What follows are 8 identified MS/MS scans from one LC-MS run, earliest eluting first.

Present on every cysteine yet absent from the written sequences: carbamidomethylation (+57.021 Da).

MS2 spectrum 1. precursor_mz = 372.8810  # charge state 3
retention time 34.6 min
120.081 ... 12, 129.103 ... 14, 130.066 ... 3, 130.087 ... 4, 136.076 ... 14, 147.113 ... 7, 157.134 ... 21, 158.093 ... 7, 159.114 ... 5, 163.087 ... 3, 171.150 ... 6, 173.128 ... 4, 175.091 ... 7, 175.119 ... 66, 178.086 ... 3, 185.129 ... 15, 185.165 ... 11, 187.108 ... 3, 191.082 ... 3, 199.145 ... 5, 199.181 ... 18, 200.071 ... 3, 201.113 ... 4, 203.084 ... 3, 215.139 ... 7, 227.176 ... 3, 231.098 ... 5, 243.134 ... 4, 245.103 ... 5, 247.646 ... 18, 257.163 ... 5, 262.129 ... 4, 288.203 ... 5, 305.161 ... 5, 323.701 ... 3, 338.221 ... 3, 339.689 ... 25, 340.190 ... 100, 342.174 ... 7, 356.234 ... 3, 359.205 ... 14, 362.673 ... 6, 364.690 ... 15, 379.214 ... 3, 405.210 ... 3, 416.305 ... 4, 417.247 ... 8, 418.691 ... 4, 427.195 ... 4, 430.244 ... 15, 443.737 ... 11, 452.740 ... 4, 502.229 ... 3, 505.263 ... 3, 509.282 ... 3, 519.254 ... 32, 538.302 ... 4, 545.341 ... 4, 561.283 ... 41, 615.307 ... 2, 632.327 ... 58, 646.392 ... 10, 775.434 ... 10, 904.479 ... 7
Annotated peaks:
y1	175.119
y2	288.203
y3	416.305
y4	545.341
y5	646.392
y5²⁺	323.701
y6	775.434
y7	904.479
y7²⁺	452.740
y8²⁺	509.282
y1-NH3	158.093
y6-H2O²⁺	379.214
y7-H2O²⁺	443.737
a2	185.165
Best candidate: VIEETEKIR (99%)
Modifications: none

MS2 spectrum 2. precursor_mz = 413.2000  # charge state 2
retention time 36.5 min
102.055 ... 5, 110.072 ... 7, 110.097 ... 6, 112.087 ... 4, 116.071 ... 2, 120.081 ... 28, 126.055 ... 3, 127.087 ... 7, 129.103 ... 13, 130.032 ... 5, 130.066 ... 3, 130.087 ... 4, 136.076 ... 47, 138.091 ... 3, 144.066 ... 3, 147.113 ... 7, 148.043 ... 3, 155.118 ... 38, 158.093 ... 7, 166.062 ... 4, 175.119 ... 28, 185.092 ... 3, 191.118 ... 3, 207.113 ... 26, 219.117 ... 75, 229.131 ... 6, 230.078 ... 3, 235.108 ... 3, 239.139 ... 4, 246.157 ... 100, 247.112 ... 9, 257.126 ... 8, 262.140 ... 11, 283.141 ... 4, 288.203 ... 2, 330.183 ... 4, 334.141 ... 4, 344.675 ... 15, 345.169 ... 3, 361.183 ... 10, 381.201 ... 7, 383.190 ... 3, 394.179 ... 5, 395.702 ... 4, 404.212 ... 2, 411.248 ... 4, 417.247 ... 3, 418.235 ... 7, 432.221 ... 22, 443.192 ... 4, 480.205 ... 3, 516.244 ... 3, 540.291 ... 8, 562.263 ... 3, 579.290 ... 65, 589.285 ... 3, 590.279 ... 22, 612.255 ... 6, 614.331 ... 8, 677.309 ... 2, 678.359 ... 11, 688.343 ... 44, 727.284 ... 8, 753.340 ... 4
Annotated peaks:
y1	175.119
y2	246.157
y3	361.183
y4	432.221
y5	579.290
y6	678.359
b2	247.112
b3	394.179
y1-NH3	158.093
y2-NH3	229.131
y5-NH3	562.263
b3-CH4SO	330.183
b5-CH4SO	516.244
a2	219.117
prec-CH4SO²⁺	381.201
internal-FAD	334.141
imm(R-NH3)	112.087
imm(F)	120.081
Best candidate: M[Oxidation]VFADAR (99%)
Modifications: oxidation on M1

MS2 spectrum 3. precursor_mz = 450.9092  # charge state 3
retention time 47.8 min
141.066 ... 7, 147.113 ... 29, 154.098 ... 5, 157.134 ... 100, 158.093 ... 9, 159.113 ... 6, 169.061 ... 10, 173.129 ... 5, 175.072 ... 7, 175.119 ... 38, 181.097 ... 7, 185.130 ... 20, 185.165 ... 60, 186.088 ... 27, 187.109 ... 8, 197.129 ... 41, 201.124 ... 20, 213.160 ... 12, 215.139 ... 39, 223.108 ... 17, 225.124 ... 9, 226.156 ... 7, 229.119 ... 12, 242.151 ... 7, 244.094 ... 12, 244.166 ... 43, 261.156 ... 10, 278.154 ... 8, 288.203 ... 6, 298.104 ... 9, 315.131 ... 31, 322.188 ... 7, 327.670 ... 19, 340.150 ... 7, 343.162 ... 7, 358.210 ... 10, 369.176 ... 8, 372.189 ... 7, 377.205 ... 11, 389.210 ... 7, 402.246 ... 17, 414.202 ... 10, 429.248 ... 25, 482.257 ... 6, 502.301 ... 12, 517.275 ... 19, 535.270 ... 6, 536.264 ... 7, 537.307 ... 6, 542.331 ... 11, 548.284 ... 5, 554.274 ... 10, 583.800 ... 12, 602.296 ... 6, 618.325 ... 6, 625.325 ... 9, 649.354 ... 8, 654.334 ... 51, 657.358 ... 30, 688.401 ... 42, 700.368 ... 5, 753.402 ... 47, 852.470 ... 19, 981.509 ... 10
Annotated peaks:
y1	175.119
y2	288.203
y3	402.246
y4	517.275
y5	654.334
y5²⁺	327.670
y6	753.402
y6²⁺	377.205
y7	852.470
y8	981.509
y9²⁺	548.284
y10²⁺	583.800
b2	185.130
y1-NH3	158.093
y8-H2O²⁺	482.257
a2	157.134
internal-ANE	315.131
internal-NEV	343.162
internal-ANEV	414.202
Best candidate: AIANEVVHDNIR (99%)
Modifications: none

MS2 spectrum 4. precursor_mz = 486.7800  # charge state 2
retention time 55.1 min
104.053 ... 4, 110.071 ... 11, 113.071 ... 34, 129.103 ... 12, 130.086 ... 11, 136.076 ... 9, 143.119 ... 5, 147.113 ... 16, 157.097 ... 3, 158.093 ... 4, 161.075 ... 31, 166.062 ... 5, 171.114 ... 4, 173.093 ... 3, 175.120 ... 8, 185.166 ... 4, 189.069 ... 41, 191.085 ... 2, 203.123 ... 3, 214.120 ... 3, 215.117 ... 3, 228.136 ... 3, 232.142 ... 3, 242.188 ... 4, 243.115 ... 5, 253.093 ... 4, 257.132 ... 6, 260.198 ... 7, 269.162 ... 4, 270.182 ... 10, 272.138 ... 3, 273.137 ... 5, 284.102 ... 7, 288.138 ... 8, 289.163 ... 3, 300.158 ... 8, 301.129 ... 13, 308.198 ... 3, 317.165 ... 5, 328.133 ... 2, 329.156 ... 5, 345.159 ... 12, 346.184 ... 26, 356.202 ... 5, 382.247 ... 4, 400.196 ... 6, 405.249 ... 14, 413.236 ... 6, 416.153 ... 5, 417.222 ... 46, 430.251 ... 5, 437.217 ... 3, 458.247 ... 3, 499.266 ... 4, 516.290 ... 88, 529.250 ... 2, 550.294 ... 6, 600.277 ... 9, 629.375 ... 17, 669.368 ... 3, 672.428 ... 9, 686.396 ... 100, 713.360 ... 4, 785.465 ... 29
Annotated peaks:
y1	147.113
y2	260.198
y6	672.428
y7²⁺	405.249
b2	301.129
b3	416.153
b4	529.250
b5	600.277
b6	713.360
y1-H2O	129.103
y1-NH3	130.086
y2-H2O	242.188
a2	273.137
imm(H)	110.071
imm(Y)	136.076
Best candidate: YHDIALLK (99%)
Modifications: none
Likely also present: GMVGIVAGGGR/2 at m/z 487.26, with y1 175.120, b2 189.069, y2 232.142, b3 288.138, y3 289.163, b4 345.159, y4 346.184, y5 417.222, y6 516.290, y7 629.375, y8 686.396, y9 785.465

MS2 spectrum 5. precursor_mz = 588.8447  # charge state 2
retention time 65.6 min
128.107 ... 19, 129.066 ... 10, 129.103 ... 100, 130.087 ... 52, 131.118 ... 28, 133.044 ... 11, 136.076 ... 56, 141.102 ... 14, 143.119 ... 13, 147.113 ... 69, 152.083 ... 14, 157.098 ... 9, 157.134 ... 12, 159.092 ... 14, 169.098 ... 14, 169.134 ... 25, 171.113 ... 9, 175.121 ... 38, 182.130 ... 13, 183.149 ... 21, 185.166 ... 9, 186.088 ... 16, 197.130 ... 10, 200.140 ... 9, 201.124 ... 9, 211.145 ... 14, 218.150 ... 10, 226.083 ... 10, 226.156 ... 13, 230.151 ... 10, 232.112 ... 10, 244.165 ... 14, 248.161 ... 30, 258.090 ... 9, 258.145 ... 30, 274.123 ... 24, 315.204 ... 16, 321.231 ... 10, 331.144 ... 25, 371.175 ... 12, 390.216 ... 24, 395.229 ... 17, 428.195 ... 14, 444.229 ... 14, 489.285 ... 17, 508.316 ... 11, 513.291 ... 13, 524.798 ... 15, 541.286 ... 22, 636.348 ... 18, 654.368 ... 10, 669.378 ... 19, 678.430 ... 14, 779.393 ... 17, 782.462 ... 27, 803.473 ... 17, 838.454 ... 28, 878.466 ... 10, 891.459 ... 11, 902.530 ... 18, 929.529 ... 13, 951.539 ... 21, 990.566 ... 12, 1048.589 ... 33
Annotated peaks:
y1	147.113
y2	248.161
y3	395.229
y4	508.316
y7	838.454
y8	951.539
y9	1048.589
y9²⁺	524.798
b2	226.156
b6	669.378
b7	782.462
b8	929.529
y1-H2O	129.103
y1-NH3	130.087
y2-H2O	230.151
b3-H2O	321.231
internal-LCG	331.144
internal-PLC	371.175
internal-PLCG	428.195
internal-LCGI	444.229
internal-PLCGI	541.286
internal-PLCGII	654.368
imm(C(cam))	133.044
Best candidate: KPLCGIIFTK (99%)
Modifications: only the fixed ones

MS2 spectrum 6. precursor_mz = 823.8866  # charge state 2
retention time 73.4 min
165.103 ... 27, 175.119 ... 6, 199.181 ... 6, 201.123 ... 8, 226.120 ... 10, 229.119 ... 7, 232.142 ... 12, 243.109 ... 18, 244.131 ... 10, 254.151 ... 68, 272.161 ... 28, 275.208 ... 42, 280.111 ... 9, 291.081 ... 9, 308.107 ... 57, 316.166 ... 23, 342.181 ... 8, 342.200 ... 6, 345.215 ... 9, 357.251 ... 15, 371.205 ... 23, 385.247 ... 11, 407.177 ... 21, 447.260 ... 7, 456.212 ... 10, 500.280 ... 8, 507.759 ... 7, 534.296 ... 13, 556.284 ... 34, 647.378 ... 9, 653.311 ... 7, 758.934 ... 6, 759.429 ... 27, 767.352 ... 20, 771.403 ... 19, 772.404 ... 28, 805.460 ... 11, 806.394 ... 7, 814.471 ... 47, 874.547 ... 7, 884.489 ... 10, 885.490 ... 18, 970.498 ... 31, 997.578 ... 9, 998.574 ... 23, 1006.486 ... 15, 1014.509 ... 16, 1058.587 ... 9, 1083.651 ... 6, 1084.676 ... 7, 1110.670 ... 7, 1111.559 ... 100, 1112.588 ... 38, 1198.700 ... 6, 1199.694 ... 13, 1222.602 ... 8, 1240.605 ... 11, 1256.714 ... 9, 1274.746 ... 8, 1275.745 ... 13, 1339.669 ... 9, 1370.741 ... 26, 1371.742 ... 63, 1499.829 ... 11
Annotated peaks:
y3	345.215
y9	1014.509
y9²⁺	507.759
y10	1111.559
y10²⁺	556.284
y11	1240.605
y12	1339.669
b2	308.107
b3	407.177
y11-H2O	1222.602
a2	280.111
internal-PPCGQL	653.311
Best candidate: FCVEPPCGQLNPTK (90%)
Modifications: only the fixed ones
Likely also present: RVDITADIILSGDKK/2 at m/z 822.47, with y2 275.208, b3 371.205, y4 447.260, y6 647.378, b7 771.403, b8 884.489, b9 997.578

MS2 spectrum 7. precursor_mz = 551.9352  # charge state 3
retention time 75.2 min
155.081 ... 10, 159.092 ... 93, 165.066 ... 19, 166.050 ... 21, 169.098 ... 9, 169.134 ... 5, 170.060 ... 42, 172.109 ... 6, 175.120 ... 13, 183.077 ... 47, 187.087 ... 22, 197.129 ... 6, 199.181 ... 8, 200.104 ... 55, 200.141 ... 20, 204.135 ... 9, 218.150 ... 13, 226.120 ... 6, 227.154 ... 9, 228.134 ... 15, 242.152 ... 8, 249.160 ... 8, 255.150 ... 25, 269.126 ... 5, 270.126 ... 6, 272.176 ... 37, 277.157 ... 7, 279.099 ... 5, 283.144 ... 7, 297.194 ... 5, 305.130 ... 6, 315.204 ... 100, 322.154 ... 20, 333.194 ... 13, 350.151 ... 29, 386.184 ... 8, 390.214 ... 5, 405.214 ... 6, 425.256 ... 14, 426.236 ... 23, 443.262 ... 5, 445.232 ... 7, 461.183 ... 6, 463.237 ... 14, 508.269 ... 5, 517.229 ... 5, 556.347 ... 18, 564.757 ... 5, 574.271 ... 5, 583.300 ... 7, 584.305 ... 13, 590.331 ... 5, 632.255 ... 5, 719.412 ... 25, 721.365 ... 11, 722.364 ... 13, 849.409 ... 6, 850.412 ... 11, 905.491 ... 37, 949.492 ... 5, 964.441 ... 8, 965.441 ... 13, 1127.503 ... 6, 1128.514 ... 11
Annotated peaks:
y2	333.194
y4	590.331
y7	849.409
y8	964.441
y9	1127.503
a2	272.176
imm(W)	159.092
Best candidate: WIGGIYDSGDKEWK (90%)
Modifications: none
Likely also present: AQWYLQPAK/2 at m/z 552.80, with b2 200.104, y2 218.150, y3 315.204, b3 386.184, y4 443.262, y5 556.347, y6 719.412, y7 905.491

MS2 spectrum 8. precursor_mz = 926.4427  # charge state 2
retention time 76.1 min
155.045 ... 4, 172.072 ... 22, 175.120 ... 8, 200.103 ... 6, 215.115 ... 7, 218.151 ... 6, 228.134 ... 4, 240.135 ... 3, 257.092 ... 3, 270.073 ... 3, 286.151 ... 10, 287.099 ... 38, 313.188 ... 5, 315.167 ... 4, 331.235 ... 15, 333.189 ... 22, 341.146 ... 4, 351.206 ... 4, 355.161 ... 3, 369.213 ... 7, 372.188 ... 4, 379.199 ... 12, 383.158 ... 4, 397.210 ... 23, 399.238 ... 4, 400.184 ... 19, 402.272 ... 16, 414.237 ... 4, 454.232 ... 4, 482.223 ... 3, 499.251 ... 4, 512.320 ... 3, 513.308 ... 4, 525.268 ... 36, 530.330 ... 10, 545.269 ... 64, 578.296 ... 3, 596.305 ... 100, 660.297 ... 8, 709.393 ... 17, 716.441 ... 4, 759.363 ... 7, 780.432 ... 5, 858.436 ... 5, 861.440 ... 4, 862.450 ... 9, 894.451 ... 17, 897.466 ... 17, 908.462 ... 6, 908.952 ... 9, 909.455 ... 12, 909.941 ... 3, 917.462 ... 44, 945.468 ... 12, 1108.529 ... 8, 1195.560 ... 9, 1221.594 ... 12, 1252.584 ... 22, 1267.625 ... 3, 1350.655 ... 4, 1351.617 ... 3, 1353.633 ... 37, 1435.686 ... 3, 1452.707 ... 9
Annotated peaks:
y1	175.120
y3	333.189
y5	545.269
y6	660.297
y7	759.363
y8	858.436
y9	945.468
y10	1108.529
y11	1195.560
y12	1252.584
y13	1353.633
y14	1452.707
b2	172.072
b3	287.099
b4	400.184
b5	499.251
y14-NH3	1435.686
b2-NH3	155.045
b3-NH3	270.073
b4-NH3	383.158
b5-NH3	482.223
a4	372.188
Best candidate: NGDLVTGSYSVVDPDGTR (99%)
Modifications: none

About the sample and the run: Sample: Bombyx mori. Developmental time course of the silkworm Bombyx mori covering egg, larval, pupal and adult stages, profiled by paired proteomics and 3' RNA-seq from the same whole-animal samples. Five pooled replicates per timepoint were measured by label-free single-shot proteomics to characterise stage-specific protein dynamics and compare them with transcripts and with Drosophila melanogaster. Experimental condition: material: whole animal; time: pupa, day 3 post-pupation; stage: pupa. Digestion: trypsin. Run on Orbitrap Exploris 480, fragmented with HCD.